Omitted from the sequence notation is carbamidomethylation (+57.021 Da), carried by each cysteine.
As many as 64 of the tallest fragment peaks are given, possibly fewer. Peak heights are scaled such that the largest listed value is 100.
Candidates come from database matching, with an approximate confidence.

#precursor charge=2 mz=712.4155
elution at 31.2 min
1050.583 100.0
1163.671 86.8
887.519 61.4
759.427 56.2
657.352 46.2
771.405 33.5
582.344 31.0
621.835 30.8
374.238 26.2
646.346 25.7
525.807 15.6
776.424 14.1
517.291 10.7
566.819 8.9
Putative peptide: FIIYKIEELQK (99%)
Modifications: none; Formula: C69H110N14O18; Mass error: +2.9 ppm; Intensity explained: 74%; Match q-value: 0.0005; Precursor neutral mass: 1422.816 Da; Residues whose order the peaks leave open: F1-I2, E8-K11
Peak annotations: 1050.583 [y8], 1163.671 [y9], 887.519 [y7], 759.427 [y6], 582.344 [y9(2+)], 374.238 [b3], 646.346 [y5], 517.291 [y4], 566.819 [b9-17(2+)]

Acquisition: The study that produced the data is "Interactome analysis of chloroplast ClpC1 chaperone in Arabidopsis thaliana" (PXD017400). Sample organism: Arabidopsis thaliana. The sample: material: rosette leaf, StrepTactin affinity eluate. Proteolysis: trypsin. Spectra were acquired on Q Exactive.